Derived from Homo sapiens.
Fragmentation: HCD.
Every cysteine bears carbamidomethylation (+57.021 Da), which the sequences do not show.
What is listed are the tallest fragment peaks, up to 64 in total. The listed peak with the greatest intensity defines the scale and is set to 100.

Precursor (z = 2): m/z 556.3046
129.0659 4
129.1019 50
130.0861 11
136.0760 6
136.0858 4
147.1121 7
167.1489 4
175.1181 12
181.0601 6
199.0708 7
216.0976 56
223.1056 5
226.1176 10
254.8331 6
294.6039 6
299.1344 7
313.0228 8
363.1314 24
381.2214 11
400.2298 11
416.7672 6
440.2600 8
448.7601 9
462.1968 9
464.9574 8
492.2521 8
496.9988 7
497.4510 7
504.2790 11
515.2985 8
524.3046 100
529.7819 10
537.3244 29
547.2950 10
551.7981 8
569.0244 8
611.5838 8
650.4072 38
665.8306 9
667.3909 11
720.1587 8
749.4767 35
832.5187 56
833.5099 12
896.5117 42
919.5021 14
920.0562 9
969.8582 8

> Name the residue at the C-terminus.
It is lysine (K).

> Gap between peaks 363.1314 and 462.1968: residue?
Peak-to-peak difference 99.0654; matches valine (V), residue mass 99.0684.

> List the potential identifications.
SQM(ox)VIRPHK, 0.99

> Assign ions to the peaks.
y1-H2O: 129.1019
y1-NH3: 130.0861
y1: 147.1121
b2-NH3: 199.0708
b2: 216.0976
b3-CH4SO: 299.1344
b3: 363.1314
y3: 381.2214
y7 2+: 448.7601
b4: 462.1968
y8-NH3 2+: 504.2790
p-CH4SO 2+: 524.3046
y4: 537.3244
p-H2O 2+: 547.2950
y5: 650.4072
b6-CH4SO: 667.3909
y6: 749.4767
y7: 896.5117